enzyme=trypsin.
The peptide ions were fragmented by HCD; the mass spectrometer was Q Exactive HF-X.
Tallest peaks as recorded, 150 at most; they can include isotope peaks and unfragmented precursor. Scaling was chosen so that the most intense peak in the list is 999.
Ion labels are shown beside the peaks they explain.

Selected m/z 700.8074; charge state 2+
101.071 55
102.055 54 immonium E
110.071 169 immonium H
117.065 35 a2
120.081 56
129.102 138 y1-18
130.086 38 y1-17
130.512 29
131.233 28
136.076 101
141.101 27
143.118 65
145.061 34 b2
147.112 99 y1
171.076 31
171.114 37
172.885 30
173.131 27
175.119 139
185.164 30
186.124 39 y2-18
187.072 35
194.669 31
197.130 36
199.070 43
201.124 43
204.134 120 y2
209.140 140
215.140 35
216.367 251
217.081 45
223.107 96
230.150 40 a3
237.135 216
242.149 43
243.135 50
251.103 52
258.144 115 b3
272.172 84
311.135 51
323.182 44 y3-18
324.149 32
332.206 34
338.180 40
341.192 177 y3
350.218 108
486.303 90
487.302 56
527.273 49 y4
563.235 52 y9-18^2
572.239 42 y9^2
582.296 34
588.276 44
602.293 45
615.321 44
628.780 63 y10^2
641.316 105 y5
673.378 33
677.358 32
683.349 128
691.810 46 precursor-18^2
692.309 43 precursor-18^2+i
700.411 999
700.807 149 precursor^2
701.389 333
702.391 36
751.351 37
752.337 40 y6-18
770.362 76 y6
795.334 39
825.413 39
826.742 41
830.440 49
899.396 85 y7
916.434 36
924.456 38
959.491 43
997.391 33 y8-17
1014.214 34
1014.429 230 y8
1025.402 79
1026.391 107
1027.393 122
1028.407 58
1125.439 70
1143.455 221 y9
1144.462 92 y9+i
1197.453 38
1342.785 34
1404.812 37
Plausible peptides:
* SGIEDEENWHGK (0.99)
Elemental formula: C59H85N17O23
Monoisotopic mass: 1399.6004 Da
Backbone bonds with an ion: 10 of 11
Peptide ends: one end was not made by the enzyme